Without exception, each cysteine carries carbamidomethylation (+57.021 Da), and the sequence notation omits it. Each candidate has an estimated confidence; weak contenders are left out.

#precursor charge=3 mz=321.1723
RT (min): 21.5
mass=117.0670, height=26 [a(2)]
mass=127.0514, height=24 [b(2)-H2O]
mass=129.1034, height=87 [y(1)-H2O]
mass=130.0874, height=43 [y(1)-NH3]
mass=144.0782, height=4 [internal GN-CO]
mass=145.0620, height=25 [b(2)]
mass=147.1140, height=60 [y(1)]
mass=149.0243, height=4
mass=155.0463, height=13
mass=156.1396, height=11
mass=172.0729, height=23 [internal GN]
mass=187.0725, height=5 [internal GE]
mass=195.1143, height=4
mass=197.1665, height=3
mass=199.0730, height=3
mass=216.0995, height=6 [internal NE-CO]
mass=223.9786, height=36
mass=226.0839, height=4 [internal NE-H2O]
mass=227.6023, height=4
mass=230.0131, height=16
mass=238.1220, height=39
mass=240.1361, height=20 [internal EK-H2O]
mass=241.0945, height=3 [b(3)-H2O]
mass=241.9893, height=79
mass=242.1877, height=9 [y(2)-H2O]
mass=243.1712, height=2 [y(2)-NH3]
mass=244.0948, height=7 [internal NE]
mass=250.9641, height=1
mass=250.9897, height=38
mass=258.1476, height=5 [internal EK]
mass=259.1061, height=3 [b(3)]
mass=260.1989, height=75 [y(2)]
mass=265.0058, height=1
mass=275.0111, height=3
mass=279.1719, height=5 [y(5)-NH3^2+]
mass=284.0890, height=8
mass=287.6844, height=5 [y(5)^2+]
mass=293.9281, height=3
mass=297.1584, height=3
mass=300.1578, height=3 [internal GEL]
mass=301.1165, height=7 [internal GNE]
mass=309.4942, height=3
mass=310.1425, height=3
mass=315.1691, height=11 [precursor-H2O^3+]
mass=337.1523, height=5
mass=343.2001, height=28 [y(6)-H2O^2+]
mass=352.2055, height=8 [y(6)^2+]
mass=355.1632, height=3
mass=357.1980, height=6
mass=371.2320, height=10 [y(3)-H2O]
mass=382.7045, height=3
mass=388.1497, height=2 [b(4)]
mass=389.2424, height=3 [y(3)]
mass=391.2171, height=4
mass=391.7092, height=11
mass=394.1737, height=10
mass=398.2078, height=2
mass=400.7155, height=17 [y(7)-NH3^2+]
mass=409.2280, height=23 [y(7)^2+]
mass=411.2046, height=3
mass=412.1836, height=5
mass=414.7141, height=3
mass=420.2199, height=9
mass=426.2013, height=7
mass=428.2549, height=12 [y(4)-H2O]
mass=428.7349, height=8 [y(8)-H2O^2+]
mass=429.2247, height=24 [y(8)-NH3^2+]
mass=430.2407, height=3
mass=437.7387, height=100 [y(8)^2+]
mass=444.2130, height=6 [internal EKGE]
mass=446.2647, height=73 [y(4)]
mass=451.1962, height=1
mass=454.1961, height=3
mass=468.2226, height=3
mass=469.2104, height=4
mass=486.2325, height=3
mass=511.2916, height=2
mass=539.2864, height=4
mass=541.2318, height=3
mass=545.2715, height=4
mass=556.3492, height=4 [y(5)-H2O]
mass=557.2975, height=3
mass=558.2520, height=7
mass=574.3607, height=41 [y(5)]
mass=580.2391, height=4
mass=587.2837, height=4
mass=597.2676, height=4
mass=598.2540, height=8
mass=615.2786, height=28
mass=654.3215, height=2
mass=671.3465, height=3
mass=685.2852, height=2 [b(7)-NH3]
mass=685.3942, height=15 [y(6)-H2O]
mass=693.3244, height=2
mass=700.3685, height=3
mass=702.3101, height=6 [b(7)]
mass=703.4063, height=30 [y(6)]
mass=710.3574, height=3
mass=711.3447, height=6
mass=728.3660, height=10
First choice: SGNEKGELK
Certainty: confident, 99%
PTMs: none
Formula: C39H68N12O16
Theoretical neutral mass: 960.4876 Da
Error: +7.7 ppm
Protein's organism: Homo sapiens
Measured neutral mass: 960.495 Da
Order not shown by the fragments: none

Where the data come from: Sample organism: Homo sapiens. Proteolysis was carried out with trypsin. For these spectra the fragmentation method was HCD.